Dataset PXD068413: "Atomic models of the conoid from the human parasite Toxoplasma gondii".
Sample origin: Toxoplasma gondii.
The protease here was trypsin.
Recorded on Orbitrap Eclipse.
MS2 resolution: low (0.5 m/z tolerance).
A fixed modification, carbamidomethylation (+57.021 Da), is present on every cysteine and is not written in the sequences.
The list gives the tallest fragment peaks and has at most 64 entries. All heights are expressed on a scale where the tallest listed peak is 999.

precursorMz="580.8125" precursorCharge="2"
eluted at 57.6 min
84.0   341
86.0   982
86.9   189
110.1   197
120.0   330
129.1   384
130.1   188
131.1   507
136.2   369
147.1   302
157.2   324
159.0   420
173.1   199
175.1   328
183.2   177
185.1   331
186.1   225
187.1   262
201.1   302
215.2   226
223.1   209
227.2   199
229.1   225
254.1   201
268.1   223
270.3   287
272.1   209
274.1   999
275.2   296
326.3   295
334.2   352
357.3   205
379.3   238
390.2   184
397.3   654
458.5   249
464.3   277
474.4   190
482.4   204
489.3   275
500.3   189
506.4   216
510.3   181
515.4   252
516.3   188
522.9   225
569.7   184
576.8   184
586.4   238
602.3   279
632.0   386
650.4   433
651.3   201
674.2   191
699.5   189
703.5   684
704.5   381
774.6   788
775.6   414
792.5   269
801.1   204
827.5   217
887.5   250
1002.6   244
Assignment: SADLATLVDAGK (prob. 99%)
Mods: none | Share of listed intensity explained: 38% | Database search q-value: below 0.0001 | Observed mass: 1159.610 Da | Stretches of unproven order: S1-A2, D9-G11
Interpreted peaks: {"imm. L/I": 86.0, "y_1-H2O": 129.1, "a_2": 131.1, "y_1": 147.1, "b_2": 159.0, "y_2-NH3": 187.1, "b_3": 274.1, "y_4": 390.2, "y_5": 489.3, "y_6": 602.3, "y_7": 703.5, "y_7 13C": 704.5, "y_8": 774.6, "y_8 13C": 775.6, "y_9": 887.5, "y_10": 1002.6}